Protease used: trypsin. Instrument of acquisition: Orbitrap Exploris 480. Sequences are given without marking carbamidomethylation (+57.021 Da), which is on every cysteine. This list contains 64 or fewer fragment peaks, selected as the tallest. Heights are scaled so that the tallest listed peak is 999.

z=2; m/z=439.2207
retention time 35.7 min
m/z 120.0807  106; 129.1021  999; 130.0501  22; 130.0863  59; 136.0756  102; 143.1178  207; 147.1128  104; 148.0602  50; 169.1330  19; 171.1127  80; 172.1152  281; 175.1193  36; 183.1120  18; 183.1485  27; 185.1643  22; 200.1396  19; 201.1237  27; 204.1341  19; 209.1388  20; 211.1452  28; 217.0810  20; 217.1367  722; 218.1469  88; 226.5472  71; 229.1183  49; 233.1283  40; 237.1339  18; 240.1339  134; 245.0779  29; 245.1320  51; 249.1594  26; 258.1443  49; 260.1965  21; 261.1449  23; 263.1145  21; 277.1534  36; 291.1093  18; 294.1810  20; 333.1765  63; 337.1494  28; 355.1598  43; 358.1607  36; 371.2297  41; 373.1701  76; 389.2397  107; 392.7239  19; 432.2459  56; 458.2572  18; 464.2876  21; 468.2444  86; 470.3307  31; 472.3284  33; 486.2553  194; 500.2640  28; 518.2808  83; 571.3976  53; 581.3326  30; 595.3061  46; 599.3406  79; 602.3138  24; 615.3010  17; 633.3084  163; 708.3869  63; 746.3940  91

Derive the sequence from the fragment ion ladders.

The precursor m/z of 439.2207 at charge 2+ translates to a neutral mass of 876.427 Da.

From a start of water plus a proton (19.018), the y ions read from the C-terminal end:
y1 148.0602: +129.0424 = E
y2 261.1449: +113.0847 = L/I
y3 389.2397: +128.0948 = K
y4 518.2808: +129.0411 = E
y5 633.3084: +115.0276 = D
y6 746.3940: +113.0856 = L/I
The last y ion falls 131.04 short of MH+, which corresponds to M

Matched peptide: MLDEKLE. Calculated mass: 876.426 Da. The masses do not tell L from I, so that choice is not read from the ladders.

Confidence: high, 99%
Peak assignments:
130.0501	y1-H2O
148.0602	y1
217.1367	a2
245.1320	b2
261.1449	y2
355.1598	int(DEK-H2O)
358.1607	int(LDE)
371.2297	y3-H2O
373.1701	int(DEK)
389.2397	y3
486.2553	int(LDEK)
518.2808	y4
615.3010	y5-H2O
633.3084	y5
746.3940	y6